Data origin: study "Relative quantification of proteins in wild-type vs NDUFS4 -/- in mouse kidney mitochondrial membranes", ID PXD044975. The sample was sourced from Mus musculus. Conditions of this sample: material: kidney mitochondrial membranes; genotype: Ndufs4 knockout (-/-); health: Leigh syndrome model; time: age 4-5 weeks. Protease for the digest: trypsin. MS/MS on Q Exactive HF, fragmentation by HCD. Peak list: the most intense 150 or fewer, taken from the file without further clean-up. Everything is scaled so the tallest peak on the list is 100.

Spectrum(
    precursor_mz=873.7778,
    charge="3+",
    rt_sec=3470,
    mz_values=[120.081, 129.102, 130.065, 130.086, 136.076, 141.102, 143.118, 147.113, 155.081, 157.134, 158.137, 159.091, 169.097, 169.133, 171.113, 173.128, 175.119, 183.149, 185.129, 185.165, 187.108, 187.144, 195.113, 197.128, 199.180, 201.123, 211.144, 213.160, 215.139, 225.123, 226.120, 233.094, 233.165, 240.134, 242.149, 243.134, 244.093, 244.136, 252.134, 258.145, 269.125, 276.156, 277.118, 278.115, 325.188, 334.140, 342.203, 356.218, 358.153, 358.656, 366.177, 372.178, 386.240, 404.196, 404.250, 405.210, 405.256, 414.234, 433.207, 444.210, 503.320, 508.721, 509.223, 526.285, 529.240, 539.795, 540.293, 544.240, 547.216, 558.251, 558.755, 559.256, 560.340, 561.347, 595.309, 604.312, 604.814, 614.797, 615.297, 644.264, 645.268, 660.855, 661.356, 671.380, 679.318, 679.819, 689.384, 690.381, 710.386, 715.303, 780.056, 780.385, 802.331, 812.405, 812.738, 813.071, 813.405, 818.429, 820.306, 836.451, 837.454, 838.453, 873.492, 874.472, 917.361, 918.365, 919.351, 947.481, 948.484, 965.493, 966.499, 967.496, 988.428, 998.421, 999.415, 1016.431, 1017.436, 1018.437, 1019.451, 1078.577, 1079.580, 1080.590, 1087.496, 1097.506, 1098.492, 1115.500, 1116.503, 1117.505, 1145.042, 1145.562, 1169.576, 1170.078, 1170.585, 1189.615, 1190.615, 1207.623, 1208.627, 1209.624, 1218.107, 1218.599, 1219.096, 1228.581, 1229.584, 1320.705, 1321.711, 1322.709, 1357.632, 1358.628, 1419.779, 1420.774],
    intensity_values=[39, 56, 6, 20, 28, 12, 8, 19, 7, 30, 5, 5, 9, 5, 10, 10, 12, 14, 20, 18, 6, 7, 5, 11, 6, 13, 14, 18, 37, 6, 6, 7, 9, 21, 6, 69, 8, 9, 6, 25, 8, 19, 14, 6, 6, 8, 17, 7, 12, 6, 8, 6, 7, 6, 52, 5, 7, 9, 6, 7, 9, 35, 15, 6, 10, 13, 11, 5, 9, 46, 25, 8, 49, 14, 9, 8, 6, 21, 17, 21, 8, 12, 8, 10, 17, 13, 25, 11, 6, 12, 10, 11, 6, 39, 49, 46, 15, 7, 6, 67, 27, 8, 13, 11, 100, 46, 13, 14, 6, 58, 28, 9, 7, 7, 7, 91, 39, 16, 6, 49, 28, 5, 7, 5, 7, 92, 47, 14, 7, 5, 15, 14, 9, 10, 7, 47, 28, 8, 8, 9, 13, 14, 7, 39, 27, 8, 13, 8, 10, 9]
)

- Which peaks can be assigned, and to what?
  m/z 147.113: y1
m/z 276.156: y2
m/z 404.250: y3
m/z 503.320: y4
m/z 560.340: y5
m/z 689.384: y6
m/z 836.451: y7
m/z 965.493: y8
m/z 1078.577: y9
m/z 539.795: y9^2+
m/z 1207.623: y10
m/z 604.312: y10^2+
m/z 1320.705: y11
m/z 660.855: y11^2+
m/z 1419.779: y12
m/z 710.386: y12^2+
m/z 1169.576: y21^2+
m/z 780.056: y21^3+
m/z 1218.107: y22^2+
m/z 812.405: y22^3+
m/z 185.129: b2
m/z 129.102: y1-H2O
m/z 130.086: y1-NH3
m/z 258.145: y2-H2O
m/z 386.240: y3-H2O
m/z 947.481: y8-H2O
m/z 1189.615: y10-H2O
m/z 595.309: y10-H2O^2+
m/z 157.134: a2
m/z 252.134: int PPG
m/z 269.125: int PGN
m/z 334.140: int FEG
m/z 342.203: int VLE
m/z 356.218: int LEL
m/z 366.177: int PPGN
m/z 372.178: int ELE
m/z 414.234: int EGVK
m/z 433.207: int FEGV
m/z 529.240: int PPGNY
m/z 547.216: int PGNYD
m/z 644.264: int PPGNYD
m/z 120.081: imm(F)
m/z 136.076: imm(Y)
m/z 158.137: a2 isotope
m/z 405.256: y3 isotope
m/z 540.293: y9^2+ isotope
m/z 561.347: y5 isotope
m/z 604.814: y10^2+ isotope
m/z 645.268: int PPGNYD isotope
m/z 661.356: y11^2+ isotope
m/z 690.381: y6 isotope
m/z 780.385: y21^3+ isotope
m/z 812.738: y22^3+ isotope
m/z 813.071: y22^3+ 2nd isotope
m/z 813.405: y22^3+ 3rd isotope
m/z 837.454: y7 isotope
m/z 838.453: y7 2nd isotope
m/z 948.484: y8-H2O isotope
m/z 966.499: y8 isotope
m/z 967.496: y8 2nd isotope
m/z 1079.580: y9 isotope
m/z 1080.590: y9 2nd isotope
m/z 1170.078: y21^2+ isotope
m/z 1170.585: y21^2+ 2nd isotope
m/z 1190.615: y10-H2O isotope
m/z 1208.627: y10 isotope
m/z 1209.624: y10 2nd isotope
m/z 1218.599: y22^2+ isotope
m/z 1219.096: y22^2+ 2nd isotope
m/z 1321.711: y11 isotope
m/z 1322.709: y11 2nd isotope
m/z 1420.774: y12 isotope

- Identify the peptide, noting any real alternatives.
  1. IAPPGNYDASDVVLELEFEGVKEK	confident, 99%